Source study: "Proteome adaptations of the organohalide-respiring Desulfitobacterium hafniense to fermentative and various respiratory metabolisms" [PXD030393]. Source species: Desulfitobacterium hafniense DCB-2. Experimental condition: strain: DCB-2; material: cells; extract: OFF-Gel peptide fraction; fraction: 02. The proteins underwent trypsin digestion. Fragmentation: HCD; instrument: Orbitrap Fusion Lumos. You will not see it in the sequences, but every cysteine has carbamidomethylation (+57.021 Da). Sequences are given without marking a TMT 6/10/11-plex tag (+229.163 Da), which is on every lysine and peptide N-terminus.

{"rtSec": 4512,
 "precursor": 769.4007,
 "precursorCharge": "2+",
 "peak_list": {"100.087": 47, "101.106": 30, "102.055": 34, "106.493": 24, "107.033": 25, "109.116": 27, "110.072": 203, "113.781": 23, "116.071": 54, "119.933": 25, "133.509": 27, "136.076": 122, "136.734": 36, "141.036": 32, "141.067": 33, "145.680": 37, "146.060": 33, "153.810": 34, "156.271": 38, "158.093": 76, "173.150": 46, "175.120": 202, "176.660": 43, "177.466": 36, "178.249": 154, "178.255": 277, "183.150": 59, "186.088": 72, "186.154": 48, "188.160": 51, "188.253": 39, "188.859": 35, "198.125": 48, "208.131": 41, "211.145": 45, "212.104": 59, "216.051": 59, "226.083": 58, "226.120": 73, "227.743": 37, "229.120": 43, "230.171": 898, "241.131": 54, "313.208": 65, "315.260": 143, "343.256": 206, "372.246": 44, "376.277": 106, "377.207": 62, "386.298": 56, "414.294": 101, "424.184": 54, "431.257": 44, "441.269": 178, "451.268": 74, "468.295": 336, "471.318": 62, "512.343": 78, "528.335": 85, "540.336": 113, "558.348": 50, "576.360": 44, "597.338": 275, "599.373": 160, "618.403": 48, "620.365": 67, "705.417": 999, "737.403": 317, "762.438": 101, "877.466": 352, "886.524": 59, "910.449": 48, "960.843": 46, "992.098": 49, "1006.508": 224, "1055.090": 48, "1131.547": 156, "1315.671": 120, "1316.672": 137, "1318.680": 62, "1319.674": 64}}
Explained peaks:
  175.120 y(1)
  343.256 b(1)
  414.294 b(2)
  528.335 b(3)
  599.373 b(4)
  762.438 b(5)
  877.466 b(6)
  1006.508 b(7)
  158.093 y(1)-NH3
  468.295 y(4)-CH4SO
  597.338 y(5)-CH4SO
  1131.547 y(10)-CH4SO
  315.260 a(1)
  386.298 a(2)
  737.403 precursor-CH4SO++
  102.055 imm E
  136.076 imm Y
  230.171 whole tag
Leading candidate: IANAYDEPLM(ox)R
Posterior probability: 0.85
Next best: IANAYDEP(ox)LMR (0.10)
Localization is not certain.
Modified residues: oxidation on M10
Elemental formula: C64[13C]4H109N16[15N]O21S
Monoisotopic mass: 1536.7809 Da
Share of listed intensity explained: 44%
Cleavages seen: 8 of 10
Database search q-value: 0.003
From protein: Chaperone protein HtpG (htpG, Q24VT7)
Residues: 241-251
Species: Desulfitobacterium hafniense
Residues the ladder does not order: P8-M10